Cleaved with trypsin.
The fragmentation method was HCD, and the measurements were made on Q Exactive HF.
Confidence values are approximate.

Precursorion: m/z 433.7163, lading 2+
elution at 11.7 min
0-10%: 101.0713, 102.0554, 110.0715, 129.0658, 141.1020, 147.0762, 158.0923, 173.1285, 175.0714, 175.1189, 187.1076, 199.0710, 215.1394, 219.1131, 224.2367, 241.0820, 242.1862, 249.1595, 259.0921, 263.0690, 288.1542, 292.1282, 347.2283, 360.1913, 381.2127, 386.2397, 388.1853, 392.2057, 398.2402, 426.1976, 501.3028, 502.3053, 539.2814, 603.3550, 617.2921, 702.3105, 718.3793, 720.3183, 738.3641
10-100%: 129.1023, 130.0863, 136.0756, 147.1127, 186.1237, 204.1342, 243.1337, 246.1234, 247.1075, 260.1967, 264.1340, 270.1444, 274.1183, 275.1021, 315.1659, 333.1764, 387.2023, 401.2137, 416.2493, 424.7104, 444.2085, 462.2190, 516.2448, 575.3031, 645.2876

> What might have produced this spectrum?
QYIEEGK [0.99]

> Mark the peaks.
101.0713 (a1); 102.0554 (Imm-E); 129.1023 (y1-H2O); 130.0863 (y1-NH3); 136.0756 (Imm-Y); 147.1127 (y1); 186.1237 (y2-H2O); 187.1076 (y2-NH3); 204.1342 (y2); 215.1394 (internal IE-CO); 241.0820 (internal EE-H2O); 243.1337 (internal IE); 259.0921 (internal EE); 264.1340 (a2); 274.1183 (b2-H2O); 275.1021 (b2-NH3); 288.1542 (y5²⁺); 292.1282 (b2); 315.1659 (y3-H2O); 333.1764 (y3); 387.2023 (b3-H2O); 388.1853 (b3-NH3); 424.7104 (p-H2O²⁺); 444.2085 (y4-H2O); 462.2190 (y4); 516.2448 (b4-H2O); 575.3031 (y5); 645.2876 (b5-H2O); 702.3105 (b6-H2O); 720.3183 (b6); 738.3641 (y6)